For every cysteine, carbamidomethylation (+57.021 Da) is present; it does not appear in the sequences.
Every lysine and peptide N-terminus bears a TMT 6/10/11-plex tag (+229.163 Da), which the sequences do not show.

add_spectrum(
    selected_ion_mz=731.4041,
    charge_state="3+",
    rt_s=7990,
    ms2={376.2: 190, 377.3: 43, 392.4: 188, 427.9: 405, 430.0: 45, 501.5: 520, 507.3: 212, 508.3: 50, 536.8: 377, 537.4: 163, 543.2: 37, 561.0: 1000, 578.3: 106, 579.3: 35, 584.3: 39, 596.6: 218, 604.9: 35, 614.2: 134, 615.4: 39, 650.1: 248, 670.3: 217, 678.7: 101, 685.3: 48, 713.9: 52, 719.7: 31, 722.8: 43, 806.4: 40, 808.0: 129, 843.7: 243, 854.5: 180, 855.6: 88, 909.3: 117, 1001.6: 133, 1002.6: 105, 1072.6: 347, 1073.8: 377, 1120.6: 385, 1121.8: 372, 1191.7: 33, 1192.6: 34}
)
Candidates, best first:
#1 IGAAQLAFAPGCDLAMK - 99%
Modifications: only the fixed ones | Elemental formula: C92[13C]8H164N22[15N]2O26S2 | Calculated mass: 2191.1899 Da | Error: +0.3 ppm | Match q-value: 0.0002 | Protein: Inorganic polyphosphate/ATP-NAD kinase (PAPYR_2238, A0ABQ8UPW6) | Location: 624-640 | Taxon: Paratrimastix pyriformis | Observed mass: 2191.190 Da
Annotation: y8++ 561.0; b8++ 501.5; b7++ 427.9; y8 1120.6; b9++ 536.8; b9 1072.6; b15++ 843.7; y9++ 596.6; y10++ or b5 670.3; y2 507.3; y1 376.2; b6++ 392.4; b7 854.5; b11++ 614.2; b8 1001.6; b14++ 808.0; b16++ 909.3; y3 578.3; b8 13C 1002.6; b7 13C 855.6; y2 13C 508.3; y1 13C 377.3; y5 806.4; y3 13C 579.3; b11-H2O++ 604.9; y9 1191.7

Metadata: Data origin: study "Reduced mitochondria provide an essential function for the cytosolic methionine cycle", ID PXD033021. Taxon: Paratrimastix pyriformis. The sample: material: cells; tmt channels: differential centrifugation subcellular fractions (LOPIT). Proteins were subjected to digestion with trypsin. MS/MS on Orbitrap Fusion, fragmentation by CID. Fragments were measured at unit resolution, so match them within 0.5 m/z.